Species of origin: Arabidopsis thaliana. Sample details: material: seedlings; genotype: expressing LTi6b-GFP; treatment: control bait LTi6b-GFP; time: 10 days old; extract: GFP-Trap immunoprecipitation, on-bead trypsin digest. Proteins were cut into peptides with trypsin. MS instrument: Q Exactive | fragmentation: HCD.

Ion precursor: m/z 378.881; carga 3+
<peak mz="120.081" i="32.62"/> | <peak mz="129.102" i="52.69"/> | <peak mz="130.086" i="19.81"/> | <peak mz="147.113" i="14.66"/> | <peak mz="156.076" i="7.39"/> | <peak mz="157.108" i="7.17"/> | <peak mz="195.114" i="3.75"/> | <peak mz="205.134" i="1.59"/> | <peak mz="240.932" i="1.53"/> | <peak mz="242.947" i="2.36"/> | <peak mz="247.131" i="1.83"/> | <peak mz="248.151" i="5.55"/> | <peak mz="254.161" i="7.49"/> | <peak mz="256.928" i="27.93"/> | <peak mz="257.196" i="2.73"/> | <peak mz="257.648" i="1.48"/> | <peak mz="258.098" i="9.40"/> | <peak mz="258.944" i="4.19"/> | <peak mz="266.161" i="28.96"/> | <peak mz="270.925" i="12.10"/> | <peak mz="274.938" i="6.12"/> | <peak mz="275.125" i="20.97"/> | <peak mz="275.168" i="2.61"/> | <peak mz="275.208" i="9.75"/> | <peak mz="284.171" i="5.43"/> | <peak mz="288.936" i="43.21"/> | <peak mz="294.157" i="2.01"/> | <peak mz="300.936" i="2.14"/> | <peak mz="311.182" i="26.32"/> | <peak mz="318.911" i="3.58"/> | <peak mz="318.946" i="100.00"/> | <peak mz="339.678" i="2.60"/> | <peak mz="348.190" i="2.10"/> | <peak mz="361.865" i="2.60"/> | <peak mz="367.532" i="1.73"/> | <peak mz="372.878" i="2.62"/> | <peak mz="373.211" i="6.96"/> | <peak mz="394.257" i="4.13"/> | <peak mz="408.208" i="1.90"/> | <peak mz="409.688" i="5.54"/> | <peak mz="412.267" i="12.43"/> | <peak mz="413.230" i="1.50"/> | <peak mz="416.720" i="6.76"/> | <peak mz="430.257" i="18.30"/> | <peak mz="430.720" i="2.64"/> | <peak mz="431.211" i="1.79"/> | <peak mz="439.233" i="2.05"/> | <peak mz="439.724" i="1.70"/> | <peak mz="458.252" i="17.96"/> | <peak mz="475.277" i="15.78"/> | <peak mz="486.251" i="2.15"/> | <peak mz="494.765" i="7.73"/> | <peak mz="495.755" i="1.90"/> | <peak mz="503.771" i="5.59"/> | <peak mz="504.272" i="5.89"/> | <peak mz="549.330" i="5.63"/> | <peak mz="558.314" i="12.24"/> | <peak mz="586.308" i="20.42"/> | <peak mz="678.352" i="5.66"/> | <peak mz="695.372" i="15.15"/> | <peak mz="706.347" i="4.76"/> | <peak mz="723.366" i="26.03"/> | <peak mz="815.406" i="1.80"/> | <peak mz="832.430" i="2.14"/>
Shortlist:
#1 RPGFQHHKK, 99%
Modifications: none
Elemental formula: C51H79N19O11
Bonds covered: 7 of 8
Order not fixed by the main ion series: R1-P2
Fragment assignments: imm(F) = 120.08, y1-H2O = 129.10, y1-NH3 = 130.09, y1 = 147.11, b2 = 254.16, y2-H2O = 257.20, y4++ = 275.17, y2 = 275.21, b3-NH3 = 294.16, b3 = 311.18, prec-H2O+++ = 372.88, y3-H2O = 394.26, y3 = 412.27, a4 = 430.26, b7++ = 430.72, b4 = 458.25, b8-NH3++ = 486.25, b8++ = 494.77, y4 = 549.33, a5 = 558.31, b5 = 586.31, a6 = 695.37, b6-NH3 = 706.35, b6 = 723.37